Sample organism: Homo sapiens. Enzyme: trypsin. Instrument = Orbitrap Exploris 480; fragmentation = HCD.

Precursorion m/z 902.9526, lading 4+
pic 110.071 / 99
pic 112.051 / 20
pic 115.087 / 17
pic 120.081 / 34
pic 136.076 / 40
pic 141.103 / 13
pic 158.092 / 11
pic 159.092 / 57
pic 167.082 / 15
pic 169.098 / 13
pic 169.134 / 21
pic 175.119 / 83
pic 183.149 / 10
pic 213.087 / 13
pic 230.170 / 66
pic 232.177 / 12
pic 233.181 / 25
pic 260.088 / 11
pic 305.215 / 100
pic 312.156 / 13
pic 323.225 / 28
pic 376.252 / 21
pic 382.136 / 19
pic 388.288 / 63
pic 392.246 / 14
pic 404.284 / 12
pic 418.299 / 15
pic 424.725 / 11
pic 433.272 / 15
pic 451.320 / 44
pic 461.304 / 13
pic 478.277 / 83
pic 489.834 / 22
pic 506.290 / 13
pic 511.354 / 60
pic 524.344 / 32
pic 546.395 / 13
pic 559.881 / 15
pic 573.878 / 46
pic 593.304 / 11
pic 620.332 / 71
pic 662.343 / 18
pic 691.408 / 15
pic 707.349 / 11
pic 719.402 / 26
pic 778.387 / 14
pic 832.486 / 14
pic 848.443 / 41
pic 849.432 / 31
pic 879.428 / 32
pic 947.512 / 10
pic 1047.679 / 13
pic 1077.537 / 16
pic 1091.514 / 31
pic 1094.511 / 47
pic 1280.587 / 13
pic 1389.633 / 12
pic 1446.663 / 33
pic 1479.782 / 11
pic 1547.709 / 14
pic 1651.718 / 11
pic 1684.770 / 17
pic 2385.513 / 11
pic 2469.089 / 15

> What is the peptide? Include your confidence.
[TMTpro]-SNNVEMDWVLK[TMTpro]HTGPNSPDTANDGFVR (99%)

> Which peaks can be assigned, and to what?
{"y1": 175.119, "y4": 478.277, "y5": 593.304, "y6": 707.349, "y7": 778.387, "y8": 879.428, "y10": 1091.514, "y13": 1389.633, "y14": 1446.663, "y15": 1547.709, "y16": 1684.770, "b1": 392.246, "b2": 506.290, "b3": 620.332, "b4": 719.402, "b5": 848.443, "b7": 1094.511, "b8": 1280.587, "y1-NH3": 158.092, "a4": 691.408, "int. PD": 213.087, "int. LK[TMTpro]": 546.395, "Imm-H": 110.071, "Imm-F": 120.081, "Imm-W": 159.092, "whole tag": 305.215}